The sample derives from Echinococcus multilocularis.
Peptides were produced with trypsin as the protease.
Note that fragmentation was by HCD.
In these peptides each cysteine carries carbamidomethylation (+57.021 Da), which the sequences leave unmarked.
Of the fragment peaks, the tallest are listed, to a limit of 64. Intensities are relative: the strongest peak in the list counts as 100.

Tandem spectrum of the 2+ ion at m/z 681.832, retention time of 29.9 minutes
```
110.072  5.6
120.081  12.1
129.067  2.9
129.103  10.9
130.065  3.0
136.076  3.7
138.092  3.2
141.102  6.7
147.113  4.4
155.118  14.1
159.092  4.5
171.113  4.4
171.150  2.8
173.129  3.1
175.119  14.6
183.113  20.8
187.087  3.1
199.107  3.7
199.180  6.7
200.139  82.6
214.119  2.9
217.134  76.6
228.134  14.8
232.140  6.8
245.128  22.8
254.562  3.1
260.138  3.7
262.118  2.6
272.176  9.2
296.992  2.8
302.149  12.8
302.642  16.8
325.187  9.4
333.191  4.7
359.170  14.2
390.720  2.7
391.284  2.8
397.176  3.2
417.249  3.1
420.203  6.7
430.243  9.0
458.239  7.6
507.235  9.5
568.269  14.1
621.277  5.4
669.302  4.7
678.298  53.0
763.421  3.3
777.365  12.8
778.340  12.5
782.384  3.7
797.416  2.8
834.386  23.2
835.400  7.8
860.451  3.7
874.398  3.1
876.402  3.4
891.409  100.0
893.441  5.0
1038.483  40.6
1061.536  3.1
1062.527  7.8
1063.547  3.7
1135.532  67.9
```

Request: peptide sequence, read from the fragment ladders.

The precursor's neutral mass is 1361.649 Da, given m/z 681.832 and charge 2+.

Series: y; read from: C-terminus; start: water plus a proton (19.018):
y1 175.119: +156.101 = R
y2 232.140: +57.021 = G
y4 420.203: +188.063 = maybe G + M, or S + T; order not shown
y5 507.235: +87.032 = S
y6 621.277: +114.042 = N
y7 678.298: +57.021 = G
y8 777.365: +99.067 = V
y9 834.386: +57.021 = G
y10 891.409: +57.023 = G
y11 1038.483: +147.074 = F
y12 1135.532: +97.049 = P
Subtract the last y ion from the whole peptide (MH+): 227.12 = maybe A + R, or L/I + N, or Q + V; order not shown

The b ladder begins at 1.007 (a proton) and is read from the N-terminus:
b2 228.134: +227.127 = maybe A + R, or L/I + N, or Q + V; order not shown
b3 325.187: +97.053 = P

So far the sequence reads {227.127}PFGGVGNS{188.063}GR, with masses in place of the unread parts.

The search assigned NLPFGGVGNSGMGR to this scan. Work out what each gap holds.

NL accounts for the 227.127 gap (calc. 227.127).
GM accounts for the 188.063 gap (calc. 188.062).
Calculated mass 1361.651 Da; observed 1361.649 Da.

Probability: 99%
Peak labels: imm(F) = 120.081; y1 = 175.119; a2 = 200.139; internal GGV = 214.119; internal PF-CO = 217.134; b2 = 228.134; y2 = 232.140; internal PF = 245.128; internal FGG = 262.118; internal PFG = 302.149; b3 = 325.187; internal PFGG = 359.170; y4 = 420.203; internal PFGGV = 458.239; y5 = 507.235; y12²⁺ = 568.269; y6 = 621.277; y7 = 678.298; y8 = 777.365; y9 = 834.386; y10 = 891.409; y11 = 1038.483; y12 = 1135.532